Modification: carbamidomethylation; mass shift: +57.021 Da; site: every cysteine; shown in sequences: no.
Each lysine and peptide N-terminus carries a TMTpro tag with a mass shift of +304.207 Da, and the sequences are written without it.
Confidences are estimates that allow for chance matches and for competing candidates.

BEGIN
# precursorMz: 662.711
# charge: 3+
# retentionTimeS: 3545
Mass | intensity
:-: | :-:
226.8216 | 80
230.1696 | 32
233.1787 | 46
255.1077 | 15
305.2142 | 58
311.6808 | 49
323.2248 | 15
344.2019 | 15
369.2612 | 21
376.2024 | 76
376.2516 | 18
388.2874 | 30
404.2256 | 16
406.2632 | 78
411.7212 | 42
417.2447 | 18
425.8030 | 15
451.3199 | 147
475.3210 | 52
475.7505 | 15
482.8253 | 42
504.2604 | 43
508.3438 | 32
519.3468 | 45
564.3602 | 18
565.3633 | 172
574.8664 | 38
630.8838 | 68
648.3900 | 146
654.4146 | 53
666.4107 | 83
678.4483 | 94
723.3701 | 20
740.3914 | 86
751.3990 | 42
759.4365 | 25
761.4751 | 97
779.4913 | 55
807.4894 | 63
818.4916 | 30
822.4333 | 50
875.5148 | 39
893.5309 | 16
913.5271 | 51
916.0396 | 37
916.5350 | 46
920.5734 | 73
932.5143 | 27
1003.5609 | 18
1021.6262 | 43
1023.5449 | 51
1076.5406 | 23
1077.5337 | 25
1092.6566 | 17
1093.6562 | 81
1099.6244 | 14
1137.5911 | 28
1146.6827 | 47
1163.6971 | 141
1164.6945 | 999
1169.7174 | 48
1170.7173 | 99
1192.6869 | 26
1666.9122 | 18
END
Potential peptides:
#1 AVM(ox)EAQGSILTNK	0.99
PTMs: oxidation on M3; Theoretical neutral mass: 1985.1113 Da; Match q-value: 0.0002; Protein match: Serine hydroxymethyltransferase (glyA, Q6MLK1); Protein positions: 42-54; Protein's organism: Bdellovibrio bacteriovorus; Measured neutral mass: 1985.111 Da
Fragment assignments: 305.2142 cleaved tag; 376.2516 b1; 451.3199 y1; 475.3210 b2; 565.3633 y2; 666.4107 y3; 751.3990 b4; 779.4913 y4; 822.4333 b5; 1076.5406 b8-18; 1146.6827 y8-18; 1164.6945 y8
Likely also present: TLEGLGK, 2+, precursor 663.42. Ions: 508.3438 y2; 519.3468 b2; 648.3900 b3; 678.4483 y4; 807.4894 y5; 818.4916 b5; 875.5148 b6; 920.5734 y6

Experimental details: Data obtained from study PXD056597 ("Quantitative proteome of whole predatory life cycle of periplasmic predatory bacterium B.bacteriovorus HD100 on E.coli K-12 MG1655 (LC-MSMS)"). The sample was obtained from Bdellovibrio bacteriovorus HD100. Conditions of this sample: strain: HD100 and K-12 MG1655; material: cell pellet; genotype: wild type; medium: Ca/HEPES buffer. Digest: trypsin. The spectra were recorded on Orbitrap Fusion Lumos.